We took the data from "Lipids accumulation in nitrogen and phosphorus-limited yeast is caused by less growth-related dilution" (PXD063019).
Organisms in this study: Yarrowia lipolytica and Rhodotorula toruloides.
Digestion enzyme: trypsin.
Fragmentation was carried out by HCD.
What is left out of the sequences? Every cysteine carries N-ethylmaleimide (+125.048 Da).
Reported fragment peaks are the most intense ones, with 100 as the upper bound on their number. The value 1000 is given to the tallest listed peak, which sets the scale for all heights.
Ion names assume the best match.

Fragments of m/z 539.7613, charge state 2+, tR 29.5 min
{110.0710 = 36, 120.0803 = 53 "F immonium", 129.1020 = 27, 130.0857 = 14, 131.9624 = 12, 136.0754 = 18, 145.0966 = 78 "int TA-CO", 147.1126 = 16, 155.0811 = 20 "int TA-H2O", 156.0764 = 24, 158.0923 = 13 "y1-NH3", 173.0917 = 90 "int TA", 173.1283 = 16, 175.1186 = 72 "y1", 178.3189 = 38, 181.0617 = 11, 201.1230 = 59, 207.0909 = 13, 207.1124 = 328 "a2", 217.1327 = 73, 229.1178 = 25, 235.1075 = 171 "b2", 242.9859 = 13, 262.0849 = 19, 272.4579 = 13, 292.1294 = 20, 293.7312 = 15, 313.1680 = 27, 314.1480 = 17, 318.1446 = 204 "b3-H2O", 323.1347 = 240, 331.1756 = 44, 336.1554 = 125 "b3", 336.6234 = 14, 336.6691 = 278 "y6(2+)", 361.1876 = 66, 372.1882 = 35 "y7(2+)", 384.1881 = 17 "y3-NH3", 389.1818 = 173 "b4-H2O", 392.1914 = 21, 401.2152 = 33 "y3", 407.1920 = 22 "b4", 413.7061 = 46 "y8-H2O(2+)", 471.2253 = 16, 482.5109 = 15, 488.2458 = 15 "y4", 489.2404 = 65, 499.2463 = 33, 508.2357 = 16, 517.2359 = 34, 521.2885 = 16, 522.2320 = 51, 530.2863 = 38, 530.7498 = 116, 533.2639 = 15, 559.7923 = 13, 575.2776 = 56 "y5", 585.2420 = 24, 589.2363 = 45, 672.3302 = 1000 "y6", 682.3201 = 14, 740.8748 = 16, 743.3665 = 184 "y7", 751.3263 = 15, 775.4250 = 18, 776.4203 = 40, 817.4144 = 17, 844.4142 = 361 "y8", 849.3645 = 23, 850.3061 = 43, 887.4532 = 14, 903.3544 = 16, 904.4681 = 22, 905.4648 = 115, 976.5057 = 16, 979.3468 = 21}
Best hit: SFTAPSSPER [confident, 99%]
Chemical formula: C46H71N13O17
Theoretical neutral mass: 1077.5091 Da
Precursor mass error: -1.0 ppm
Explained intensity: 65%
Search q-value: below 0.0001
Neutral mass: 1077.508 Da
Termini: one end was not made by the enzyme
Stretches of unproven order: S1-F2, P8-E9